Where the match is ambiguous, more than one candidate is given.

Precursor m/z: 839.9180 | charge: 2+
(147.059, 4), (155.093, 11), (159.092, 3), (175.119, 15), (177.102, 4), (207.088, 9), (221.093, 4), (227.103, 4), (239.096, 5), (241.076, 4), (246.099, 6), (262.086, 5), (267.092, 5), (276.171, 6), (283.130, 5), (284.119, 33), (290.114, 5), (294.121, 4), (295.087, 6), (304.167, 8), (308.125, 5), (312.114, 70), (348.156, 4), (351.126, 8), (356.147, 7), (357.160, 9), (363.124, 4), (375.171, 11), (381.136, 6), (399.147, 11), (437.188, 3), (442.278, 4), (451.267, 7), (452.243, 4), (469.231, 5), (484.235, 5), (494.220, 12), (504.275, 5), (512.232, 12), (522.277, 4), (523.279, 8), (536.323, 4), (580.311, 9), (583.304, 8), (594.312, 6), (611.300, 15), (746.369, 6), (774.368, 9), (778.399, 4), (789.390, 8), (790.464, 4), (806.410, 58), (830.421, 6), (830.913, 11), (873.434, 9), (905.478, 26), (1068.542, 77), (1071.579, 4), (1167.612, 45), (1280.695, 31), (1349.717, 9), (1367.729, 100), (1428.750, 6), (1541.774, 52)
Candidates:
- HC[+71.0371]SLVYVPEEIYR (prob. 0.90)
PTMs: propionamide on C2 | Intensity explained: 80% | Bonds covered: 10 of 12 | Organism: Homo sapiens
Marked peaks: 175.119 [y1], 451.267 [y3], 580.311 [y4], 806.410 [y6], 905.478 [y7], 1068.542 [y8], 1167.612 [y9], 1280.695 [y10], 1367.729 [y11], 1541.774 [y12], 312.114 [b2], 399.147 [b3], 512.232 [b4], 611.300 [b5], 774.368 [b6], 873.434 [b7], 789.390 [y6-NH3], 1349.717 [y11-H2O], 381.136 [b3-H2O], 494.220 [b4-H2O], 284.119 [a2], 484.235 [a4], 583.304 [a5], 746.369 [a6], 830.913 [prec-H2O 2+], 227.103 [int PE], 262.086 [int C[+71.0371]S], 356.147 [int PEE], 357.160 [int C[+71.0371]SL-H2O], 375.171 [int C[+71.0371]SL], 469.231 [int PEEI]

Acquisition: Organism of origin: Homo sapiens. The sample: strain: HEK-293T; material: cells; genotype: Flag empty vector; treatment: anti-Flag immunoprecipitation; time: 48 h after transfection; extract: Flag M2-agarose pull-down, SDS-PAGE. Protein digestion was performed with trypsin. How were the spectra acquired? On Orbitrap Fusion Lumos, using HCD.